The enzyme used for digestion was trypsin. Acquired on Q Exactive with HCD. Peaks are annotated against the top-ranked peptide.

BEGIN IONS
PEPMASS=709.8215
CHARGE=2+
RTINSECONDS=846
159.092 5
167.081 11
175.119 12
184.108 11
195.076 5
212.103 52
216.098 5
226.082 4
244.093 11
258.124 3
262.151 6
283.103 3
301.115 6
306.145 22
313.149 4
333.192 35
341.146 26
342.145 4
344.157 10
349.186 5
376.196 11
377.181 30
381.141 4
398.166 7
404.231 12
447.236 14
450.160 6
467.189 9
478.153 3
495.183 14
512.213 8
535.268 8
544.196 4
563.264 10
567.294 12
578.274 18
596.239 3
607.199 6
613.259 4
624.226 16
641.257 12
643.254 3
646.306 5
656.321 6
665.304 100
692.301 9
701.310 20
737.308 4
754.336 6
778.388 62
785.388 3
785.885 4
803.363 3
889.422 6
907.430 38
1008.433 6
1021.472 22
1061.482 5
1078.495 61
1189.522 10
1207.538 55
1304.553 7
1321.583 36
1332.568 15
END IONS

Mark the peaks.
y1 = 175.119 | y2 = 262.151 | y3 = 376.196 | y4 = 447.236 | y5 = 578.274 | y6 = 665.304 | y7 = 778.388 | y8 = 907.430 | y9 = 1021.472 | y10 = 1078.495 | y11 = 1207.538 | y12 = 1321.583 | b2 = 212.103 | b3 = 341.146 | b4 = 398.166 | b5 = 512.213 | b6 = 641.257 | b7 = 754.336 | y8-H2O = 889.422 | y11-H2O = 1189.522 | y12-NH3 = 1304.553 | b2-NH3 = 195.076 | b4-NH3 = 381.141 | b5-NH3 = 495.183 | b6-NH3 = 624.226 | b7-NH3 = 737.308 | a2 = 184.108 | a3 = 313.149 | a6 = 613.259 | precursor-NH3++ = 701.310 | int(NE-CO) = 216.098 | int(NE-H2O) = 226.082 | int(NE) = 244.093 | int(NEG-H2O) = 283.103 | int(NEG) = 301.115

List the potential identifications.
#1 PNEGNEISMANSR: very high, 99%

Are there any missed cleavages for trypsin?
Zero missed sites.

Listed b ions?
b2, b3, b4, b5, b6 and b7.

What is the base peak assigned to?
m/z 665.304: y6, the last 6 residues (SMANSR), charge 1+.